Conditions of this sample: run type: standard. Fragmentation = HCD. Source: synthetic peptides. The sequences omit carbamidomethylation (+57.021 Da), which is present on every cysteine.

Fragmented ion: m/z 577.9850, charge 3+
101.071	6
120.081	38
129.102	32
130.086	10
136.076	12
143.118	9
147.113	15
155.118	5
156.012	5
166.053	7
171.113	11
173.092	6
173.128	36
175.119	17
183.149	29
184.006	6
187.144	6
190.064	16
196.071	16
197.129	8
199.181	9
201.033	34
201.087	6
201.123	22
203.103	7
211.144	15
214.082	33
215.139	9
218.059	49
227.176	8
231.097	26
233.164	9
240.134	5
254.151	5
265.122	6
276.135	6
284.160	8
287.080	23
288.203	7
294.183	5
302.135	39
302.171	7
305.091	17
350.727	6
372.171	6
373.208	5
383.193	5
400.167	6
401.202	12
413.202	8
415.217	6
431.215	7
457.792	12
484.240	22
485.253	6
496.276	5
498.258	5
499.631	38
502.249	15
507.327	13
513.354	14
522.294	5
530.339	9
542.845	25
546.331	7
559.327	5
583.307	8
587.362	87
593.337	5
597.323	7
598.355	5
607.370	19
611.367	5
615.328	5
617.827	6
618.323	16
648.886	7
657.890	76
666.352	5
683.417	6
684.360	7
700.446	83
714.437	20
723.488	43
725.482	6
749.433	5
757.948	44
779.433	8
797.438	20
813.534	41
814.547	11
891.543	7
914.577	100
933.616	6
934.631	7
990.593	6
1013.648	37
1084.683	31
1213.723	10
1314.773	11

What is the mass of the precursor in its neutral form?
From (m/z − 1.00728) × 3 we get 1730.933 Da.

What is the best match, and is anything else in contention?
- GCSITEAVTILGNKLR (prob. 99%)

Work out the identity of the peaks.
914.577 y8; 587.362 y5; 700.446 y6; 657.890 y12²⁺; 218.059 b2; 757.948 y14²⁺; 813.534 y7; 302.135 internal-TEA; 1013.648 y9; 173.128 internal-SI-CO; 1084.683 y10; 231.097 internal-TE; 542.845 y10²⁺; 287.080 b3-H2O; 201.123 internal-SI; 714.437 y13²⁺; 607.370 y11²⁺; 305.091 b3; 175.119 y1; 190.064 a2; 507.327 y9²⁺; 457.792 y8²⁺; 401.202 internal-TEAV; 1314.773 y12; 171.113 internal-AV; 1213.723 y11; 215.139 internal-IT; 199.181 internal-IL-CO; 143.118 internal-AV-CO; 530.339 y4; 284.160 internal-SIT-H2O; 227.176 internal-IL; 197.129 internal-IT-H2O; 431.215 internal-SITE; 302.171 internal-SIT; 288.203 y2; 203.103 internal-TE-CO; 648.886 y12-H2O²⁺; 187.144 internal-IT-CO; 350.727 y6²⁺; 683.417 y6-NH3; 400.167 b4-H2O; 173.092 internal-EA-CO; 415.217 internal-ITEA; 201.087 internal-EA; 749.433 y14-NH3²⁺; 598.355 y11-H2O²⁺; 294.183 y5²⁺

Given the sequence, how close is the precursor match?
Calculation gives m/z 577.9856, hence an error of -1.0 ppm.